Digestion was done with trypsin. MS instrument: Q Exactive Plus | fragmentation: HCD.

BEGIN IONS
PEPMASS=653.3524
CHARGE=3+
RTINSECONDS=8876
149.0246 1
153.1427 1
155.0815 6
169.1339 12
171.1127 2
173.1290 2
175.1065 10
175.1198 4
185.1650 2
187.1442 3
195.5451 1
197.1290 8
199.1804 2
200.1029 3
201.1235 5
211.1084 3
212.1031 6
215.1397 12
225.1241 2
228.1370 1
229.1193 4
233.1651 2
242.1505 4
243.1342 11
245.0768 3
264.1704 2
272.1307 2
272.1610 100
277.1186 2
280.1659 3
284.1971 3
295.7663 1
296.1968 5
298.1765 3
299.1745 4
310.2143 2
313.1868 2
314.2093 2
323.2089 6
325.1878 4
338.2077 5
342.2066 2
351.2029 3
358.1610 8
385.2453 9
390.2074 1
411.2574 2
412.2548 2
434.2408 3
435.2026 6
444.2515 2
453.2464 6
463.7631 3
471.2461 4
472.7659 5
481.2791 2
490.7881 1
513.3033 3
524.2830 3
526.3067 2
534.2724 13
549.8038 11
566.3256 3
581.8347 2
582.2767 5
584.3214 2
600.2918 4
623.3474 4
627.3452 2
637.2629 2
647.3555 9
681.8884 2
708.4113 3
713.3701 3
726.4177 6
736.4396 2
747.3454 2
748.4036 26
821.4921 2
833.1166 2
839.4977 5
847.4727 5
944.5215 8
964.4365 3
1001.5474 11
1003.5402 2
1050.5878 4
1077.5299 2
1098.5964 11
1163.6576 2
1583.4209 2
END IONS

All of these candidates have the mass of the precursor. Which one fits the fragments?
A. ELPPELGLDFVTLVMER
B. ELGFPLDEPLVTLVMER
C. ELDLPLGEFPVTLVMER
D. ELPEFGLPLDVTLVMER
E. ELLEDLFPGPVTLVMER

Option E. b and y ions matched: 7 for A, 7 for B, 11 for C, 7 for D and 14 for E.

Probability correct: 0.99
Peak identities:
175.1198 → y1 +R
435.2026 → y3 +ME
534.2724 → y4 +V
647.3555 → y5 +L
748.4036 → y6 +T
847.4727 → y7 +V
944.5215 → y8 +P
472.7659 → y8++
1001.5474 → y9 +G
1098.5964 → y10 +P
549.8038 → y10++
243.1342 → b2 +EL
600.2918 → b5 +LED
713.3701 → b6 +L
463.7631 → y8-H2O++
225.1241 → b2-H2O
338.2077 → b3-H2O
582.2767 → b5-H2O
215.1397 → a2
280.1659 → internal-PVT-H2O
296.1968 → internal-VTL-H2O
298.1765 → internal-PVT
314.2093 → internal-VTL
351.2029 → internal-PGPV
358.1610 → internal-LED
471.2461 → internal-LLED